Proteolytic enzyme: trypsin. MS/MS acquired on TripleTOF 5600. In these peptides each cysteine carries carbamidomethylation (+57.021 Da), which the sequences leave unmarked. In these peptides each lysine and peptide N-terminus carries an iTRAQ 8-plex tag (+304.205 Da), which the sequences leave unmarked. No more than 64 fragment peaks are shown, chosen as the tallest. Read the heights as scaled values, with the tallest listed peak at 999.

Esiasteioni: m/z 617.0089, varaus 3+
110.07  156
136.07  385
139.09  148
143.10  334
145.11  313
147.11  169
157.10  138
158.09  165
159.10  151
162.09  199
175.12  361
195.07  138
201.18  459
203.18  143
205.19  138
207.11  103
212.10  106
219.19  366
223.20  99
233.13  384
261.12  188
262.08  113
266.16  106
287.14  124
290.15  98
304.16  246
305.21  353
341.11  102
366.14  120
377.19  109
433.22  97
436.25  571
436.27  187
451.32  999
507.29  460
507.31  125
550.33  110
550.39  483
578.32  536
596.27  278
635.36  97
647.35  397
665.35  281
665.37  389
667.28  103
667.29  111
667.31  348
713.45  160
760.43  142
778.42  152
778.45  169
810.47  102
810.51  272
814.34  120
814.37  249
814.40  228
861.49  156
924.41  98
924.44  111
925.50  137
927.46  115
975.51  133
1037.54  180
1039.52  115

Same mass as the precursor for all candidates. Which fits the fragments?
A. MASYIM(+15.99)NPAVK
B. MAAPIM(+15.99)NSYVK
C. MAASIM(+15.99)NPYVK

MAASIM(+15.99)NPYVK (C). Matches (b and y ions) = 4 for A, 6 for B and 10 for C.

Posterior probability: 0.99
What each peak is: 136.07 (imm. Y), 305.21 (cleaved tag), 436.25 (b1), 451.32 (y1), 507.29 (b2), 550.33 (a3), 550.39 (y2), 578.32 (b3), 647.35 (b4-H2O), 665.35 (b4), 713.45 (y3), 760.43 (b5-H2O), 778.45 (b5), 810.51 (y4), 1039.52 (b7)